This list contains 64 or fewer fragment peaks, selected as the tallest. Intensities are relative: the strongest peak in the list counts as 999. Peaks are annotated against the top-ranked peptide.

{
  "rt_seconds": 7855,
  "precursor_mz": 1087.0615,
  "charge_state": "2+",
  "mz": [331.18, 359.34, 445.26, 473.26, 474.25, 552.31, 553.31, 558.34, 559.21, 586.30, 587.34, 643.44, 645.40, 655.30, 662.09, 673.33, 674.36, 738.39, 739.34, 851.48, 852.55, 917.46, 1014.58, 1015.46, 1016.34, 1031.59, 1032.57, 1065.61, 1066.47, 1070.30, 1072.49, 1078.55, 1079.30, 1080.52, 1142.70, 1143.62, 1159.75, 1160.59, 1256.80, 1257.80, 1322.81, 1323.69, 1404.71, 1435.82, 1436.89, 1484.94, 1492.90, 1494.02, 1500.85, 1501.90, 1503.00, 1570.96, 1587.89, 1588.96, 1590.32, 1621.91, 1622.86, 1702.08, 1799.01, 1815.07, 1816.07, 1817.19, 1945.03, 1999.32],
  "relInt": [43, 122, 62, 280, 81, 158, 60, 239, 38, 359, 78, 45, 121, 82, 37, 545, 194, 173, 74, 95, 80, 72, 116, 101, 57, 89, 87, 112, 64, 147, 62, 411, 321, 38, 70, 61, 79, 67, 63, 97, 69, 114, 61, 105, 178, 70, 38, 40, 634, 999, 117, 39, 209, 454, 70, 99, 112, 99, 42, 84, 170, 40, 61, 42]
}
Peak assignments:
- 331.18: a1+
- 359.34: b1+
- 445.26: a2+
- 473.26: b2+
- 474.25: b2+ iso1
- 552.31: y4+
- 553.31: y4+ iso1
- 558.34: a3+
- 586.30: b3+
- 587.34: b3+ iso1
- 645.40: a4+
- 655.30: b4-H2O+
- 673.33: b4+
- 674.36: b4+ iso1
- 738.39: y6+
- 739.34: y6+ iso1
- 851.48: y7+
- 917.46: b6+
- 1014.58: y8+ or b7-NH3+
- 1031.59: b7+
- 1078.55: parent-H2O++
- 1159.75: b8+
- 1160.59: b8+ iso1
- 1256.80: y10+
- 1322.81: b9+
- 1435.82: b10+
- 1492.90: b11+
- 1494.02: b11+ iso1
- 1500.85: y12+
- 1570.96: y13-NH3+
- 1587.89: y13+
- 1621.91: b12+
- 1622.86: b12+ iso1
- 1815.07: y15+
Interpretation: (+229.16)-ENLSPFNQYLGETYLR, probability 99%
Error: +1.4 ppm
Intensity explained: 56%
Bonds covered: 11 of 15
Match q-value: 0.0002
Species: Paratrimastix pyriformis
Precursor neutral mass: 2172.108 Da
Order taken from the database: P5-F6, T13-R16

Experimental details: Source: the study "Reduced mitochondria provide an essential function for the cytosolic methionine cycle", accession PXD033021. Sample: Paratrimastix pyriformis. Sample details: material: cells; tmt channels: differential centrifugation subcellular fractions (LOPIT). The sample was digested using trypsin. The instrument in this experiment was Orbitrap Fusion; ions were fragmented by CID. Low-resolution MS/MS; allow 0.5 m/z on fragment masses.